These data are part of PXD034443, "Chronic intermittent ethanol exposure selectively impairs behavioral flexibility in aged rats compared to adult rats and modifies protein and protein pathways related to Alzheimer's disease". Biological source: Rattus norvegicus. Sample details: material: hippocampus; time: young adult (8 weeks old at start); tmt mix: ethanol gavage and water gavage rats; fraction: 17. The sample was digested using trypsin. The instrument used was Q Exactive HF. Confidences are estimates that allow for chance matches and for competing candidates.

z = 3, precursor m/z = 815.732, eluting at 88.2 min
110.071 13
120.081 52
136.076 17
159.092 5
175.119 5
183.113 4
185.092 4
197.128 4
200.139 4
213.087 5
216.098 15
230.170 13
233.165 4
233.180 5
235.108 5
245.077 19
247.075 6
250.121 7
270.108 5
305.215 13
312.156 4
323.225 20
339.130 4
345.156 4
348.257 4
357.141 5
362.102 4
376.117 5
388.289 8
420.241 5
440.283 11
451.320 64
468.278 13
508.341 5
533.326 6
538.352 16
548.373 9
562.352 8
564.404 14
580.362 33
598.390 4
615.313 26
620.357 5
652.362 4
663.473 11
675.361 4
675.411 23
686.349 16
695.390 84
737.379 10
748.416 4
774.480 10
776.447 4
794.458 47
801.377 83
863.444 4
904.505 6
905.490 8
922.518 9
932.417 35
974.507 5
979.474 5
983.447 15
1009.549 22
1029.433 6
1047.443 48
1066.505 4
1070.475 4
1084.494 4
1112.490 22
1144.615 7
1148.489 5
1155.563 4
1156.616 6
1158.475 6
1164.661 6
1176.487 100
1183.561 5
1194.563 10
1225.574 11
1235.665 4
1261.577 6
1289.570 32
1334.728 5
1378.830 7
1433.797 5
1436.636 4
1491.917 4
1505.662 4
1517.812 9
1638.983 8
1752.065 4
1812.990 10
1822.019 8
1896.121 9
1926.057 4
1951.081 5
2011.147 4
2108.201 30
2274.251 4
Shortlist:
* (+304.21)-YM(+15.99)ADMN(+0.98)ELFSQVDEK(+304.21) (confidence 99%)
Modifications: a TMTpro tag on the N-terminus, oxidation on M2, deamidation on N6 and a TMTpro tag on K15
Share of listed intensity explained: 67%
Bonds covered: 14 of 14
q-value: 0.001
From protein: E3 ubiquitin-protein ligase CHIP (Stub1, A6HD62)
Protein's organism: Rattus norvegicus
Measured neutral mass: 2444.174 Da
Peak identities:
120.081 imm. F
136.076 imm. Y
216.098 internal SQ
235.108 internal FS
245.077 internal N(+0.98)E
247.075 internal DM
305.215 whole tag
362.102 internal DMN(+0.98)
376.117 internal MN(+0.98)E
440.283 a1
451.320 y1
468.278 b1
562.352 y2-H2O
580.362 y2
615.313 b2
686.349 b3
695.390 y3
737.379 b4-CH4SO
776.447 y4-H2O
794.458 y4
801.377 b4
904.505 y5-H2O
905.490 y5-NH3
922.518 y5
932.417 b5
983.447 b6-CH4SO
1009.549 y6
1029.433 b6-H2O
1047.443 b6
1112.490 b7-CH4SO
1148.489 a7
1156.616 y7
1158.475 b7-H2O
1176.487 b7
1225.574 b8-CH4SO
1261.577 a8
1289.570 b8
1436.636 b9
1505.662 b10-H2O